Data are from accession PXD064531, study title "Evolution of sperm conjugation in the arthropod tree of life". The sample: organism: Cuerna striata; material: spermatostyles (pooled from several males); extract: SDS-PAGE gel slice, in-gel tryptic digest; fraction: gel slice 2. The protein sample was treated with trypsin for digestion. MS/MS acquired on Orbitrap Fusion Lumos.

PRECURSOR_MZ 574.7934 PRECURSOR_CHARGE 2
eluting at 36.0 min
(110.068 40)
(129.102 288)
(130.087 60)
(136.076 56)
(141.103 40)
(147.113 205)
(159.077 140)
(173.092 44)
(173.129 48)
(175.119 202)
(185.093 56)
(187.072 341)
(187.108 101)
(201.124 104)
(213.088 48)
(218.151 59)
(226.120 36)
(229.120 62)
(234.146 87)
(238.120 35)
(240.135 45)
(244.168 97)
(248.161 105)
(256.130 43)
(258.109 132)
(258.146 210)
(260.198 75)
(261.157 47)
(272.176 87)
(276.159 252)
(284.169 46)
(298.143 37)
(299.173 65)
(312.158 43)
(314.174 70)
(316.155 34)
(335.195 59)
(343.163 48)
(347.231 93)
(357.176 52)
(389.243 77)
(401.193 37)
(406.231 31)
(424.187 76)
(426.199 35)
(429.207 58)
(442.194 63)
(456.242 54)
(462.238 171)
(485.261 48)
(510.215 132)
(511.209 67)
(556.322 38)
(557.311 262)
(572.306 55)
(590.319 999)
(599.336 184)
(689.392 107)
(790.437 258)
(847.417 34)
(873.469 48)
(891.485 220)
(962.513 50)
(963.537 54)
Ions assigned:
147.113 y(1)+
248.161 y(2)+
335.195 y(3)+
406.231 y(4)+
590.319 y(6)+
689.392 y(7)+
790.437 y(8)+
891.485 y(9)+
962.513 y(10)+
187.072 b(2)+
258.109 b(3)+
129.102 y(1)-H2O+
130.087 y(1)-NH3+
572.306 y(6)-H2O+
873.469 y(9)-H2O+
442.194 b(5)-H2O+
159.077 a(2)+
173.092 int AT
173.129 int TV-CO
185.093 int PS
201.124 int TV
238.120 int PSA-H2O
256.130 int PSA
343.163 int PSAS
Ranked matches:
1. DAATTVPSASTK: 99%
Elemental formula: C47H81N13O20; Calculated monoisotopic mass: 1147.5721 Da; Precursor mass error: +0.1 ppm; Explained intensity: 52%; Bonds covered: 9 of 11; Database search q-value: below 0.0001; Source protein: long-chain-fatty-acid--CoA ligase (g.31768, A0A1B6EP67); Residues: 278-289; Observed mass: 1147.572 Da